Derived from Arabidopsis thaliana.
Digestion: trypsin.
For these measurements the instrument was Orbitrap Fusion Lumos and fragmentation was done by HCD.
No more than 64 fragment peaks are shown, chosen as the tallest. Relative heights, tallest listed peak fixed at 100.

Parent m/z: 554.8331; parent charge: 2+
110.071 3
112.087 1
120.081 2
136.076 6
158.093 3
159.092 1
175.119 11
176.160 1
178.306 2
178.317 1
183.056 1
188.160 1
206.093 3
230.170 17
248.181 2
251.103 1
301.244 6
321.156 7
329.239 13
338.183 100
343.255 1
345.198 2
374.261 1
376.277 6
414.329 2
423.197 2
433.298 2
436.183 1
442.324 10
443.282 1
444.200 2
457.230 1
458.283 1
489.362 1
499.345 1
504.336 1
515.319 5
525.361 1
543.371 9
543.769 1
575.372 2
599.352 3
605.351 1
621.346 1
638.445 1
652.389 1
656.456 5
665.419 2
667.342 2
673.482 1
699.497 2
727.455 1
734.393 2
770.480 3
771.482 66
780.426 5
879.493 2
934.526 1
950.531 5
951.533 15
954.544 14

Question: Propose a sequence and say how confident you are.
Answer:
1) [TMT6plex]-VITLDYR: 99%

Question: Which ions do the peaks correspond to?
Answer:
- 112.087: imm. R-NH3
- 136.076: imm. Y
- 158.093: y1-NH3
- 175.119: y1
- 230.170: cleaved tag
- 301.244: a1
- 321.156: y2-NH3
- 329.239: b1
- 338.183: y2
- 414.329: a2
- 436.183: y3-NH3
- 442.324: b2
- 525.361: b3-H2O
- 543.371: b3
- 638.445: b4-H2O
- 656.456: b4
- 667.342: y5
- 771.482: b5
- 780.426: y6